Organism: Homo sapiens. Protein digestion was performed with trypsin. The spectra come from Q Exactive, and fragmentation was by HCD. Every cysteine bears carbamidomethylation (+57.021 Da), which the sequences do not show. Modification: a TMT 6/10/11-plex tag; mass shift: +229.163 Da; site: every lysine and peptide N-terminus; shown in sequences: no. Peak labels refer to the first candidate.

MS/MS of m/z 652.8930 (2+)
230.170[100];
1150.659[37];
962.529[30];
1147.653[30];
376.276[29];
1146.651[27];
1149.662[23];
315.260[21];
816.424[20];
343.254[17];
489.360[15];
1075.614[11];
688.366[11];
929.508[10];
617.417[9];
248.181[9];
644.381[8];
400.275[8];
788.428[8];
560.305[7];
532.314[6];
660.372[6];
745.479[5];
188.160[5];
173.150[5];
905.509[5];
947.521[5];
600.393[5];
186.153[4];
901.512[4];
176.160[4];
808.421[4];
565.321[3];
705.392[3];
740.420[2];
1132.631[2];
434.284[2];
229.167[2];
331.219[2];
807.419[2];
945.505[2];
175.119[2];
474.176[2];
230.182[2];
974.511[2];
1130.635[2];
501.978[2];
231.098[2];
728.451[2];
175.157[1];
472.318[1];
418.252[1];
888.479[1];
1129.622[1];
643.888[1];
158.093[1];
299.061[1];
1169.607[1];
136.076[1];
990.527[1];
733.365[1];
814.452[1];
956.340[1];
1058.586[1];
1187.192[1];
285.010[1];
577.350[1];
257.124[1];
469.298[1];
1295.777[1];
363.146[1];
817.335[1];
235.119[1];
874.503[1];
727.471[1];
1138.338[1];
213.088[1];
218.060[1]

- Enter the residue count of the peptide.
  7 residues.

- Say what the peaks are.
  y1 (376.276), y2 (489.360), y3 (617.417), y4 (745.479), y5 (905.509), y6 (962.529), b1 (343.254), b2 (400.275), b3 (560.305), b4 (688.366), b5 (816.424), b6 (929.508), y3-NH3 (600.393), y4-H2O (727.471), y4-NH3 (728.451), y5-NH3 (888.479), y6-NH3 (945.505), a1 (315.260), a3 (532.314), a4 (660.372), a5 (788.428), a6 (901.512), prec-H2O(2+) (643.888), prec-NH3(2+) (644.381), int(GCQQ) (474.176), whole tag (230.170)

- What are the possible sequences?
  {"IGCQQLK": "confident"}

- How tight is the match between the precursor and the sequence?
  +2.0 ppm, based on a calculated m/z of 652.8917.

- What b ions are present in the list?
  b1, b2, b3, b4, b5 and b6.